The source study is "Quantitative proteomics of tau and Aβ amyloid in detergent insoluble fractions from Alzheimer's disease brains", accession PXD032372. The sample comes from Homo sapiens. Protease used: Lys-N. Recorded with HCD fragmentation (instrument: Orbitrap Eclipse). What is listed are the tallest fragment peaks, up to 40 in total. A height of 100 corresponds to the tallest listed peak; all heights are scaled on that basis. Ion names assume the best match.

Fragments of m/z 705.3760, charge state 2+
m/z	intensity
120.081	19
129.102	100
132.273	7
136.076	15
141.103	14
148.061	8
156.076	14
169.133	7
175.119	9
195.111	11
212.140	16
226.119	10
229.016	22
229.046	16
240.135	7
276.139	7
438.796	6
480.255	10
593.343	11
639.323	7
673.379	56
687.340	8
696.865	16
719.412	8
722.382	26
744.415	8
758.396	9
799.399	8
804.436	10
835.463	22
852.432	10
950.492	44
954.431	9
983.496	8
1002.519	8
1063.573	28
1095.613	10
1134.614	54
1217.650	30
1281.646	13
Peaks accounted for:
136.076	Imm-Y
175.119	y1
212.140	b2-CH4SO
276.139	b2
480.255	y4
593.343	y5
673.379	parent-CH4SO++
696.865	parent-NH3++
722.382	y6
799.399	b7-H2O
835.463	y7
950.492	y8
1063.573	y9
1134.614	y10
1217.650	y11-CH4SO
1281.646	y11
Peptide call: KM[+15.9949]ALDIEIAAYR
Certainty: near certain, 99%
Elemental formula: C62H104N16O19S; Calculated mass: 1408.7384 Da; Precursor mass error: -0.7 ppm; Backbone bonds with an ion: 9 of 11; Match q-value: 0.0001; Observed mass: 1408.737 Da